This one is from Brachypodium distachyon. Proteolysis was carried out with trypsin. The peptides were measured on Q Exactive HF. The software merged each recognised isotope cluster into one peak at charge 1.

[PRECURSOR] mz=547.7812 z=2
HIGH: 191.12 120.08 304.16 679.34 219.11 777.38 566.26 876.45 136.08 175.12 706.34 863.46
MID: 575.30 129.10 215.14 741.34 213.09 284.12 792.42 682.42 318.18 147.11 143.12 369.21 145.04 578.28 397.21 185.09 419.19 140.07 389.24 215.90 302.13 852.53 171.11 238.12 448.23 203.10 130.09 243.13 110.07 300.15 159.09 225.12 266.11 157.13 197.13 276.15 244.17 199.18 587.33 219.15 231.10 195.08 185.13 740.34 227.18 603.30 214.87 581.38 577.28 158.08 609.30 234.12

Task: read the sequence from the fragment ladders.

Precursor at m/z 547.7812 and 2+, hence neutral mass 1093.548 Da.

The y-ion series, read from the C-terminus, with a start of 19.018 (water plus a proton):
y1 147.11: +128.09 = K
y2 276.15: +129.04 = E
y3 389.24: +113.09 = L/I
y? 575.30: +186.06 = possibly W, or A + D, or E + G (order not shown)
y? 706.34: +131.04 = M
y? 777.38: +71.04 = A
y? 876.45: +99.07 = V
Intact peptide (MH+) less the final y ion: 218.11 = possibly A + F (order not shown)

b ions, from the N-terminus, starting at a proton (1.007):
b2 219.11: +218.10 = possibly A + F (order not shown)
b3 318.18: +99.07 = V
b? 577.28: +259.10 = possibly C(+57.02) + V, or M + Q (order not shown)

The complement of y 575.30 lies 57.02 from b 577.28: G
The complement of y 389.24 lies 129.04 from b 577.28: E

Sequence with mass gaps: (218.10 Da)VAMGELEK. L = Leu or Ile.

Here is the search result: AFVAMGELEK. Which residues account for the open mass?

- AF: calculated 218.106, observed 218.10
Peptide mass: 1093.548 Da (calculated).

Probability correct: 0.99
Matched peaks:
147.11: y1
276.15: y2
389.24: y3
575.30: y5
706.34: y6
777.38: y7
876.45: y8
219.11: b2
318.18: b3
577.28: b6
129.10: y1-H2O
130.09: y1-NH3
191.12: a2
300.15: int GEL
120.08: immonium F